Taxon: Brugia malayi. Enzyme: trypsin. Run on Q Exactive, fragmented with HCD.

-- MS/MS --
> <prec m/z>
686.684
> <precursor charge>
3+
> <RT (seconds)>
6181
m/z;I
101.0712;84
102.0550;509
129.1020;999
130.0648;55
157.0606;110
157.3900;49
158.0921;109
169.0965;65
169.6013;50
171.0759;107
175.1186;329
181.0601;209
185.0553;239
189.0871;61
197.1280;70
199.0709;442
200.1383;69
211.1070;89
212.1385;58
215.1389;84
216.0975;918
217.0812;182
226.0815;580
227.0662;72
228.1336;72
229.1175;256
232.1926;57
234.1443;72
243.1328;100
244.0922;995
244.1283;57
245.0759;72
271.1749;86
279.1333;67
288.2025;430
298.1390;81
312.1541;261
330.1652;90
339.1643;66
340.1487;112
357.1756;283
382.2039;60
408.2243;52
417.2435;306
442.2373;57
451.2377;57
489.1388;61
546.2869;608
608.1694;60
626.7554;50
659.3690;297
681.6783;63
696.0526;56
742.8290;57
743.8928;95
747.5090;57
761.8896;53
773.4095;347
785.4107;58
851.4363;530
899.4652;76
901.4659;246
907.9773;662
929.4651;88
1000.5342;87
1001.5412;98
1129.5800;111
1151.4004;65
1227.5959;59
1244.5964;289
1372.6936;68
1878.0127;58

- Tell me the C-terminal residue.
  Arginine, symbol R.

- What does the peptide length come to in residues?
  17 amino acid residues.

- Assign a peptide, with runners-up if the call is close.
  NEIDTLKDEVQNLEEIR 99%

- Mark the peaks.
  Imm-Q 101.0712
Imm-E 102.0550
y1-NH3 158.0921
y1 175.1186
internal DT-CO 189.0871
internal TL-H2O 197.1280
internal DT-H2O 199.0709
internal VQ-CO 200.1383
internal TL 215.1389
a2 216.0975
internal DT 217.0812
b2-H2O 226.0815
b2-NH3 227.0662
internal VQ 228.1336
internal ID 229.1175
internal EI 243.1328
b2 244.0922
internal KD 244.1283
internal DE 245.0759
y2-NH3 271.1749
y2 288.2025
internal IDT-H2O 312.1541
internal IDT 330.1652
b3-H2O 339.1643
b3-NH3 340.1487
b3 357.1756
y3 417.2435
y7-H2O^2 442.2373
y7^2 451.2377
y4 546.2869
y5 659.3690
y6 773.4095
y13-NH3^2 785.4107
y14^2 851.4363
y15-NH3^2 899.4652
y7 901.4659
y15^2 907.9773
b8 929.4651
y8 1000.5342
y8 iso1 1001.5412
y9 1129.5800
y10-NH3 1227.5959
y10 1244.5964
y11 1372.6936

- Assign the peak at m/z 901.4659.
  Ion y7 is the peak at m/z 901.4659: the last 7 residues (QNLEEIR), charge 1+.

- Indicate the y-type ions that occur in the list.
  y1, y2, y3, y4, y5, y6, y7, y8, y9, y10, y11, y14 and y15.

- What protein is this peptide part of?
  BMA-LAM-2, isoform d (bma-lam-2, A0A0J9XNX7), residues 1609 to 1625.